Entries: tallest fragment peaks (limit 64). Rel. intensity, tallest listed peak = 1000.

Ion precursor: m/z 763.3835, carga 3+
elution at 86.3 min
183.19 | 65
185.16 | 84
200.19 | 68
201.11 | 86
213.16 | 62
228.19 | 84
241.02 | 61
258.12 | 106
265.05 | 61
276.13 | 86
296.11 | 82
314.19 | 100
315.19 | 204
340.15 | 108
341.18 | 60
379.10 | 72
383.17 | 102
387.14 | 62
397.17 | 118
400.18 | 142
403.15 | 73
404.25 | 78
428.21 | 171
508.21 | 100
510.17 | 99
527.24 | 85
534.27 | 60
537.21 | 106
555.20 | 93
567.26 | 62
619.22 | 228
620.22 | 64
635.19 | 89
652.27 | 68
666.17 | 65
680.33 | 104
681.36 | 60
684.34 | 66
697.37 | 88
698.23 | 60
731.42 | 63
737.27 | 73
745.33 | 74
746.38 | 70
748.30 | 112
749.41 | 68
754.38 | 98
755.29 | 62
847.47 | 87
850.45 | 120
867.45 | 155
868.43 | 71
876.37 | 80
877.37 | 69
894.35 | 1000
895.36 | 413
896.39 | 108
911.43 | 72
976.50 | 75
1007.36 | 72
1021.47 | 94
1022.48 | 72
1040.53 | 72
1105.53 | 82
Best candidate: AENIVGLGLPDTTIPIEC(triox)QEK - 0.90
Modified residues: trioxidation on C18
Molecular formula: C97H162N24O37S
Precursor mass error: +1.5 ppm
Share of listed intensity explained: 56%
Cleavages seen: 13 of 20
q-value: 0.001
Protein match: Titin (TTN, Q8WZ42)
Location: 18411-18431
Species: Homo sapiens
Fragment annotation: b2 (201.11); y2-H2O (258.12); y2 (276.13); b3 (315.19); y3-NH3 (387.14); a4 (400.18); y3 (404.25); b4 (428.21); b5-NH3 (510.17); b5 (527.24); y4-H2O (537.21); y4 (555.20); b6-NH3 (567.26); y5-H2O (666.17); b7-NH3 (680.33); b7-NH3 13C (681.36); y5 (684.34); b7 (697.37); b8 (754.38); b8 13C (755.29); b9-NH3 (850.45); b9 (867.45); b9 13C (868.43); y7-H2O (876.37); y7 (894.35); y7 13C (895.36); y8 (1007.36)

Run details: In terms of species, the sample is from Homo sapiens. Conditions of this sample: material: skeletal muscle biopsy; clinical group: healthy (no neuromuscular disorder); extract: whole tissue protein lysate, tryptic digest. Protein digestion was performed with trypsin. The peptide ions were fragmented by HCD; the mass spectrometer was Orbitrap Fusion Lumos. Fragments were measured at unit resolution, so match them within 0.5 m/z.